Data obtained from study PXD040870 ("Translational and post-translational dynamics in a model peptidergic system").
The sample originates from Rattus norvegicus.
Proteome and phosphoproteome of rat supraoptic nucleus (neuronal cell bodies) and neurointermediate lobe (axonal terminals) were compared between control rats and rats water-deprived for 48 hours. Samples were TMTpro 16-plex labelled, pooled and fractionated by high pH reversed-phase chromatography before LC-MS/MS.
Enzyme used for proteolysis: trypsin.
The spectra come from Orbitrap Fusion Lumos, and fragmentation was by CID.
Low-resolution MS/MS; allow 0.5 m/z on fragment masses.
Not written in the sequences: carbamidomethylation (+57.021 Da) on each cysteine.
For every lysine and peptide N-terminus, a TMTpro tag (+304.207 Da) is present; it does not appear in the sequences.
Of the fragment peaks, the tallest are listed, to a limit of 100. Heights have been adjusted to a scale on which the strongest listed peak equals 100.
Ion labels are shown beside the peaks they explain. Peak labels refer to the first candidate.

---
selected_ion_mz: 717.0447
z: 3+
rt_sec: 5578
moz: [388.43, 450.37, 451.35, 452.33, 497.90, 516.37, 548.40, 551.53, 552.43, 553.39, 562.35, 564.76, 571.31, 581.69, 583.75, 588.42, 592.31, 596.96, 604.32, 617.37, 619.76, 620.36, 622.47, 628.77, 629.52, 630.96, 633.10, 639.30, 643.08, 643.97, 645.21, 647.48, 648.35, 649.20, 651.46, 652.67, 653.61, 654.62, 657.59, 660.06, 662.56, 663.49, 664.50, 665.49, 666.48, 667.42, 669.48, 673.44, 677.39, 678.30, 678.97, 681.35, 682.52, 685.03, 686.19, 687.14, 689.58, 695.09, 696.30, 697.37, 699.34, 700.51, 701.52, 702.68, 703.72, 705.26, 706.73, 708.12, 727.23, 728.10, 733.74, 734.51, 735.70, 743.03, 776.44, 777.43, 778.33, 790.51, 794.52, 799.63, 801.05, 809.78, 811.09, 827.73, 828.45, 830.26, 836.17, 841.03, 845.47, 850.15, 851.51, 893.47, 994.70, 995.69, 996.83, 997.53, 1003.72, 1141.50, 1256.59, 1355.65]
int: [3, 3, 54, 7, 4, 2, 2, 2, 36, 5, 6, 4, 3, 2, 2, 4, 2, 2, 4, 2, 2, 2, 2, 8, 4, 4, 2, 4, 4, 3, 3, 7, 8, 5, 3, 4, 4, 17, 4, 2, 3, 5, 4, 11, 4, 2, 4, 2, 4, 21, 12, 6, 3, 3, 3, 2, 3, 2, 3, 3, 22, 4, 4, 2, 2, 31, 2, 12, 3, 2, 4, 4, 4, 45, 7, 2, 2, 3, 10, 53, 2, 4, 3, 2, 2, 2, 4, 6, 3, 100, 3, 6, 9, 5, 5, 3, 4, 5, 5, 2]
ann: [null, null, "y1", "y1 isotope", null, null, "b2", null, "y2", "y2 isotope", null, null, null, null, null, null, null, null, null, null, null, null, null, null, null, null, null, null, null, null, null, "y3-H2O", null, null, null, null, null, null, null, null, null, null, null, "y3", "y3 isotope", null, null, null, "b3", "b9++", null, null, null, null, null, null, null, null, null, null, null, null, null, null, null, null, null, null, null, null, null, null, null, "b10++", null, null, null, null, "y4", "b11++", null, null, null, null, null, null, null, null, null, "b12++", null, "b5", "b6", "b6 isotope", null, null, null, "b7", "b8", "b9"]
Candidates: {"NEESETFDVELTK": "99%"}
Calculated mass: 2148.1083 Da; Matched intensity: 53%; Bond coverage: 10 of 12; Precursor neutral mass: 2148.112 Da; Stretches of unproven order: N1-E2, S4-E5